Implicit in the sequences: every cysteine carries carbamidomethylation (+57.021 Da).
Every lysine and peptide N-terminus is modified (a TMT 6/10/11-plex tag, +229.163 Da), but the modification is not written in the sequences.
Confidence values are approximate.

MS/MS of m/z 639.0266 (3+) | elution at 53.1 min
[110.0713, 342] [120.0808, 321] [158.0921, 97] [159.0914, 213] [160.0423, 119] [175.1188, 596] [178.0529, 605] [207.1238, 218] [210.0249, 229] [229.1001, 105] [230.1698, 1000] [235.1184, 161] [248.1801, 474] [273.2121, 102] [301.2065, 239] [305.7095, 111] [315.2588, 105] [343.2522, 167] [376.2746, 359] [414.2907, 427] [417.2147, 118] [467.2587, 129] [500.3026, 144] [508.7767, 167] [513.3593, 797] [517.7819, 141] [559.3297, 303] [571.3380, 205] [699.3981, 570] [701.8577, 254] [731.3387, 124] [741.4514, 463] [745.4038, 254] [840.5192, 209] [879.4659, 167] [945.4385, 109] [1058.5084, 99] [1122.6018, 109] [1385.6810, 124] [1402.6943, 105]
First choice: ALVPMVIEQTSRGER (confidence 0.99)
Mods: only the fixed ones
Formula: C79[13C]4H144N23[15N]O25S
Calculated mass: 1914.0560 Da
Intensity explained: 43%
Bonds covered: 7 of 14
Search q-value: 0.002
Neutral mass: 1914.058 Da
Peptide ends: one end was not made by the enzyme
Stretches of unproven order: P4-M5, I7-E8, Q9-E14
Peak identities:
158.0921 → y1-NH3
175.1188 → y1
230.1698 → tag ion
273.2121 → a1
301.2065 → b1
414.2907 → b2
417.2147 → y7 2+
513.3593 → b3
701.8577 → y12 2+
741.4514 → b5
840.5192 → b6
945.4385 → y8-NH3
1385.6810 → y12-NH3

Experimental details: The proteins were cleaved with trypsin.